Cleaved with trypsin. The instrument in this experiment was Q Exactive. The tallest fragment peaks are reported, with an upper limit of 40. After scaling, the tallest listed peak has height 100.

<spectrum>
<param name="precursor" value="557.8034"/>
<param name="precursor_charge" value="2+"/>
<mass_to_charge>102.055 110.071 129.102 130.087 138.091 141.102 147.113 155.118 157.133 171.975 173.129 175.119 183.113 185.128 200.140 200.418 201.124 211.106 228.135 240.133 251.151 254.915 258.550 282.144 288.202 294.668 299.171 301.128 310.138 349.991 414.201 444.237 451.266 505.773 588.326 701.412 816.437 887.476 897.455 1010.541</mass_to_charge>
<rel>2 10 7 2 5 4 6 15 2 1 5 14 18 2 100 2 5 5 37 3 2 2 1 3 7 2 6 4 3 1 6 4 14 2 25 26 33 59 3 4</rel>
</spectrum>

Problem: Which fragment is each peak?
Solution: {"imm. H": 110.071, "internal LA-CO": 157.133, "y1": 175.119, "internal LA": 185.128, "a2": 200.140, "b2-NH3": 211.106, "b2": 228.135, "internal IH": 251.151, "b3-NH3": 282.144, "y2": 288.202, "y4^2": 294.668, "b3": 299.171, "internal HY": 301.128, "b4": 414.201, "y7^2": 444.237, "y3": 451.266, "y4": 588.326, "y5": 701.412, "y6": 816.437, "y7": 887.476}

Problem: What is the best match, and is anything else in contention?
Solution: NLADIHYIR
Confidence: 0.99

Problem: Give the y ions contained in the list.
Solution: y1, y2, y3, y4, y5, y6 and y7.

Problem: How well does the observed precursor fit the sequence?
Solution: Expected m/z 557.8038; deviation -0.8 ppm.

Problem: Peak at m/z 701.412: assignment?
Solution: The signal at m/z 701.412 is annotated y5: the last 5 residues (IHYIR), charge 1+.

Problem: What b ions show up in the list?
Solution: b2, b3 and b4.